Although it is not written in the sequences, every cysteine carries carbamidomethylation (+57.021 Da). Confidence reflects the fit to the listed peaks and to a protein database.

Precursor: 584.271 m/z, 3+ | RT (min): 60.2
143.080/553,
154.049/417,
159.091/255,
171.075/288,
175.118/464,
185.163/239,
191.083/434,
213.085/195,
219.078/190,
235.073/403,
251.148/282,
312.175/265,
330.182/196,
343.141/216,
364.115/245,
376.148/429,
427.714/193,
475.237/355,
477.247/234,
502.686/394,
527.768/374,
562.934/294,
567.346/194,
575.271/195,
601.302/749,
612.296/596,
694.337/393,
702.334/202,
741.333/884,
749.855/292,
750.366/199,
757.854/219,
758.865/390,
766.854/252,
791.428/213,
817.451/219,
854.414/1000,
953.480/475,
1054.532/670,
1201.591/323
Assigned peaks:
| m/z | ion |
|---|---|
| 175.118 | y1 +R |
| 312.175 | y2 +H |
| 475.237 | y3 +Y |
| 612.296 | y4 +H |
| 741.333 | y5 +E |
| 854.414 | y6 +I |
| 427.714 | y6²⁺ |
| 953.480 | y7 +V |
| 477.247 | y7²⁺ |
| 1054.532 | y8 +T |
| 527.768 | y8²⁺ |
| 1201.591 | y9 +F |
| 601.302 | y9²⁺ |
| 694.337 | y10²⁺ +W |
| 758.865 | y11²⁺ +E |
| 235.073 | b2 +SM(ox) |
| 364.115 | b3 +E |
| 749.855 | y11-H2O²⁺ |
| 171.075 | b2-CH4SO |
| 562.934 | p-CH4SO³⁺ |
| 159.091 | imm. W |
Sequences that fit:
- SM(ox)EWFTVIEHYHR - 99%
Modifications: oxidation on M2
Formula: C80H111N21O22S
Intensity explained: 64%
Cleavages seen: 11 of 12
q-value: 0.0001
Protein match: Myosin-binding protein C, slow-type (Mybpc1, A0A571BEN1)
Organism: Mus musculus
Neutral mass: 1749.791 Da
Order not shown by the fragments: S1-M2

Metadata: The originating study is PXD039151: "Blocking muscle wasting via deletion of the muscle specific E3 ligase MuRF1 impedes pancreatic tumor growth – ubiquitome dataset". Source organism: Mus musculus. The sample: material: tibialis anterior muscle (pooled); extract: diGly (K-ε-GG) ubiquitin remnant peptide enrichment. Cleavage enzyme: trypsin. Precursors were fragmented using HCD; instrument: Orbitrap Fusion Lumos.